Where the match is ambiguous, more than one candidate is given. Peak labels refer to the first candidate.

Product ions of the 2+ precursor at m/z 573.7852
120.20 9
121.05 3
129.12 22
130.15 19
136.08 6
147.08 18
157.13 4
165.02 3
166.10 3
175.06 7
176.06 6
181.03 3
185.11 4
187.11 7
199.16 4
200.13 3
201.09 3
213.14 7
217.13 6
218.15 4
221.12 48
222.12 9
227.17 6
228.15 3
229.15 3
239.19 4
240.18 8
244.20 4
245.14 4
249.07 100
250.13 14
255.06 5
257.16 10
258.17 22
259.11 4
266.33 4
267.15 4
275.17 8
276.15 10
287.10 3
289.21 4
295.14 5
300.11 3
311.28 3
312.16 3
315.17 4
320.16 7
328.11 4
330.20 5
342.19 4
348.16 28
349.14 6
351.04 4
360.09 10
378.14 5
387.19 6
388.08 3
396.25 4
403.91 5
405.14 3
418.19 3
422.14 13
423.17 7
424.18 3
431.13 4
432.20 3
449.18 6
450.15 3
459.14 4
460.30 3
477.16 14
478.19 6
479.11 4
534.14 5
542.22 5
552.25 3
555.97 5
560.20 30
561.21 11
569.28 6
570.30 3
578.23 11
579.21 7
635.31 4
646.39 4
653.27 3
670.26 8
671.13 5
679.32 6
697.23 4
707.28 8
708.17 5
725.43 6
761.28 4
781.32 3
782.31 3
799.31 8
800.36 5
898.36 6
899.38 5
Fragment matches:
y1 +K 147.08
y2 +Q 275.17
y3 +F 422.14
y4 +F 569.28
y5 +T 670.26
y6 +E 799.31
y7 +V 898.36
b2 +[Ammonia-loss]-QH 249.07
b3 +V 348.16
b4 +E 477.16
b5 +T 578.23
y1-H2O 129.12
y2-H2O 257.16
y2-NH3 258.17
y4-NH3 552.25
y5-NH3 653.27
y6-H2O 781.32
y6-NH3 782.31
b3-H2O 330.20
b4-H2O 459.14
b5-H2O 560.20
b6-H2O 707.28
a2 221.12
a3 320.16
imm. F 120.20
b4 13C 478.19
y6 13C 800.36
Likeliest peptide: [Ammonia-loss]-QHVETFFQK (0.99)
PTMs: ammonia loss on the N-terminus | Theoretical neutral mass: 1145.5506 Da | Matched intensity: 52% | Bonds covered: 7 of 8 | Source protein: Kv channel-interacting protein 4 (Kcnip4, Q99MG9) | Location: 207-215 | Protein's organism: Rattus norvegicus | Observed mass: 1145.556 Da | Residues the ladder does not order: Q1-H2

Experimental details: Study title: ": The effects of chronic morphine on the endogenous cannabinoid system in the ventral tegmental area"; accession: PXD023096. Biological source: Rattus norvegicus. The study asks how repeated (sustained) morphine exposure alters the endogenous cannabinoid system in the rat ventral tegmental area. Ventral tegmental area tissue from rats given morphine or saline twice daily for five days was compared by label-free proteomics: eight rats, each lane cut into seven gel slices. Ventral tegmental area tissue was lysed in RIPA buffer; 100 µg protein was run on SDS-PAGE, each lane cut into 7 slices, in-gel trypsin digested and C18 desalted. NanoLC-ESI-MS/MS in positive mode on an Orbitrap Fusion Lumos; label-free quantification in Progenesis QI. Sample conditions: strain: Sprague Dawley; material: ventral tegmental area tissue; extract: RIPA lysate, SDS-PAGE in-gel trypsin digest. The spectra were recorded on Orbitrap Fusion Lumos. MS2 resolution: low (0.5 m/z tolerance).